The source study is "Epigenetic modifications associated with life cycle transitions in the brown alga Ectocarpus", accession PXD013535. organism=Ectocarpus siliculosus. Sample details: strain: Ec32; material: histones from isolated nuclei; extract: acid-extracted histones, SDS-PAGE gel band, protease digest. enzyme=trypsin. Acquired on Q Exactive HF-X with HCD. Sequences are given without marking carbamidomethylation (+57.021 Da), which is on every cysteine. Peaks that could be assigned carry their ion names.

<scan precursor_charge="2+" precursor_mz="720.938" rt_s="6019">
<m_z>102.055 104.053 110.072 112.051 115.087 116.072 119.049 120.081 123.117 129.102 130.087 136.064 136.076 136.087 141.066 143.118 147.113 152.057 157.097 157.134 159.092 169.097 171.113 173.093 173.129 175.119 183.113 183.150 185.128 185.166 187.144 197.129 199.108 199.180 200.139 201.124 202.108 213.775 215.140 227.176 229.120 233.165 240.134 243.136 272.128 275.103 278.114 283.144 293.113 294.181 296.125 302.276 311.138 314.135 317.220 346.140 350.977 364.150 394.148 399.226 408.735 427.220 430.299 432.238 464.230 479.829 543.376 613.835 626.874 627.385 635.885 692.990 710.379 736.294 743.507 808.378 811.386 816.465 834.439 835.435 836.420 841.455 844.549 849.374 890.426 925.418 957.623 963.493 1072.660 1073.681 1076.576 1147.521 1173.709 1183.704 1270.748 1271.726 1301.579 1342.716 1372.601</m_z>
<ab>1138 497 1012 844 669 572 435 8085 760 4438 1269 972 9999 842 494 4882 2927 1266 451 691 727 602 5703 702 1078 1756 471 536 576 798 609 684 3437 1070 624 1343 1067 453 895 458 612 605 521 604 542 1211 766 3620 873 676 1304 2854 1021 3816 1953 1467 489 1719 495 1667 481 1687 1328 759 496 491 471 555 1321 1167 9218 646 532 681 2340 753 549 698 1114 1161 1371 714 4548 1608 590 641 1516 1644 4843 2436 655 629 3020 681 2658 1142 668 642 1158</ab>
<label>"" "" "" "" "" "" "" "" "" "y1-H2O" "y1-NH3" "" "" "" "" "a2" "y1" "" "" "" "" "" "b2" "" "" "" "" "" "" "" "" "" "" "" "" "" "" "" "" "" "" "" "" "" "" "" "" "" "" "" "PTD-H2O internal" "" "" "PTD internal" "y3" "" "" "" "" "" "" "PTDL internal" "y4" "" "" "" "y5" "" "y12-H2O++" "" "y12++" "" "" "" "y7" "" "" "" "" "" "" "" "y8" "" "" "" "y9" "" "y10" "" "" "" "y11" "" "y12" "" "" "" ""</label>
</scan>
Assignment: AVPTDLTSLLLGLK - 99%
Molecular formula: C66H117N15O20
Calculated monoisotopic mass: 1439.8599 Da
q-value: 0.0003
Source protein: EF-hand domain-containing protein (Esi_0012_0179, D8LDM0)
Position in protein: 252-265
Organism: Ectocarpus siliculosus